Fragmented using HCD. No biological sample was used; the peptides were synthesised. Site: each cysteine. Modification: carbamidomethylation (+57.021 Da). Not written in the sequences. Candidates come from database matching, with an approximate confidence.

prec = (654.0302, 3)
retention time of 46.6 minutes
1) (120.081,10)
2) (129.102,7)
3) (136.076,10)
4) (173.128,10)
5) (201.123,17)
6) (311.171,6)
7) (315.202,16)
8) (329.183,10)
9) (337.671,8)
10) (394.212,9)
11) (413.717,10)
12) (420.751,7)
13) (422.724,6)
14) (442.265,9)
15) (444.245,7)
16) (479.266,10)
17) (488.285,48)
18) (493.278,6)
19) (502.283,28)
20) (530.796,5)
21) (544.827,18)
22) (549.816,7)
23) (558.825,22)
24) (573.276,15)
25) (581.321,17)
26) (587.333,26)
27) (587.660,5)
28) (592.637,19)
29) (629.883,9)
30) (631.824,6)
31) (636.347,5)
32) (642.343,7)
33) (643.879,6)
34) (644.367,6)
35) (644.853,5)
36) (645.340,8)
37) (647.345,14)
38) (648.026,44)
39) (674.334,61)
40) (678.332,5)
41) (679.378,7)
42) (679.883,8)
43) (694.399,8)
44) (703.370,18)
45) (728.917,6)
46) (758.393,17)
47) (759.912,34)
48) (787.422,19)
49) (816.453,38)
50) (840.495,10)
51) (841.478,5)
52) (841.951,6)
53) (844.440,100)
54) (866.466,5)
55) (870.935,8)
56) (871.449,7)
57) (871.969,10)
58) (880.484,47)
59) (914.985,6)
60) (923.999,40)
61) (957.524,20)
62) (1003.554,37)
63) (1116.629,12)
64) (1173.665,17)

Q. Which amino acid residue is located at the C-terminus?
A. Lysine, i.e. K.

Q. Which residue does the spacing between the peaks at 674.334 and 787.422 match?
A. The gap is 113.088, which matches leucine or isoleucine (L/I), residue mass 113.084.

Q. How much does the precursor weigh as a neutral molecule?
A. The neutral mass is 1959.069 Da, from (m/z − 1.00728) × 3.

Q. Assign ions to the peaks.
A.
  315.202 y3 +PAK
  444.245 y4 +E
  674.334 y6 +TE
  337.671 y6^2
  787.422 y7 +L
  394.212 y7^2
  844.440 y8 +G
  422.724 y8^2
  957.524 y9 +L
  479.266 y9^2
  703.370 y12^2 +REY
  759.912 y13^2 +I
  816.453 y14^2 +L
  880.484 y15^2 +Q
  923.999 y16^2 +S
  201.123 b2 +LS
  329.183 b3 +Q
  442.265 b4 +L
  840.495 b7 +IRE
  420.751 b7^2
  1003.554 b8 +Y
  502.283 b8^2
  558.825 b9^2 +L
  1173.665 b10 +G
  587.333 b10^2
  643.879 b11^2 +L
  694.399 b12^2 +T
  871.969 b15^2 +EEP
  129.102 y1-H2O
  413.717 y8-H2O^2
  914.985 y16-H2O^2
  311.171 b3-H2O
  493.278 b8-H2O^2
  549.816 b9-H2O^2
  173.128 a2
  648.026 precursor-H2O^3
  136.076 immonium Y

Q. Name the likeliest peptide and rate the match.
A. LSQLIREYLGLTEEPAK [0.99]

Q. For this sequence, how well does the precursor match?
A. The deviation from the calculated m/z of 654.0298 is +0.5 ppm.

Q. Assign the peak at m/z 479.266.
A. At m/z 479.266: y9^2, corresponding to the last 9 residues (LGLTEEPAK), charge 2+.